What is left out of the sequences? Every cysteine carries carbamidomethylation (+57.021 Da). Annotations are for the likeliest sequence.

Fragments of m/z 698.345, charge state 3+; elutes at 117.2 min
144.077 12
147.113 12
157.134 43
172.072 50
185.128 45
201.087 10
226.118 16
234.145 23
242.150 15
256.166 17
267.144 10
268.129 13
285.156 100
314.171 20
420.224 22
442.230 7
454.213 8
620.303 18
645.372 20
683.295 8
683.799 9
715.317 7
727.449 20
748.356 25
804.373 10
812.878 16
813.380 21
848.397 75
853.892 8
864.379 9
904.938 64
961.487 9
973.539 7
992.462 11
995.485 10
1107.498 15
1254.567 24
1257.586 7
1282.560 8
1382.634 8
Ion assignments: 147.11: y1 | 234.15: y2 | 420.22: y3 | 620.30: y5 | 864.38: y7 | 992.46: y8 | 1107.50: y9 | 1254.57: y10 | 1382.63: y11 | 748.36: y12^2 | 812.88: y13^2 | 848.40: y14^2 | 904.94: y15^2 | 961.49: y16^2 | 172.07: b2 | 285.16: b3 | 683.30: y11-NH3^2 | 267.14: b3-H2O | 268.13: b3-NH3 | 144.08: a2 | 157.13: int. IA-CO | 185.13: int. IA | 201.09: int. AE | 242.15: int. LQ | 314.17: int. IAE | 442.23: int. AELQ | 683.80: y11-NH3^2+i | 813.38: y13^2+i
Sequences that fit:
- NGLIAELQFDKEDAEWSK (prob. 0.99)
Backbone bonds with an ion: 14 of 17
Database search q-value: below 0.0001
Source protein: Vitellogenin-1 (vit-1, P55155)
Organism: Caenorhabditis elegans
Observed mass: 2092.013 Da
Order not fixed by the main ion series: N1-G2, E12-D13, A14-E15

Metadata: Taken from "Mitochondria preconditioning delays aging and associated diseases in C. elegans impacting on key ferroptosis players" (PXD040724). Organism of origin: Caenorhabditis elegans. The sample: material: whole worms; extract: tryptic digest of worm lysate. Proteolysis: trypsin. Run on Q Exactive.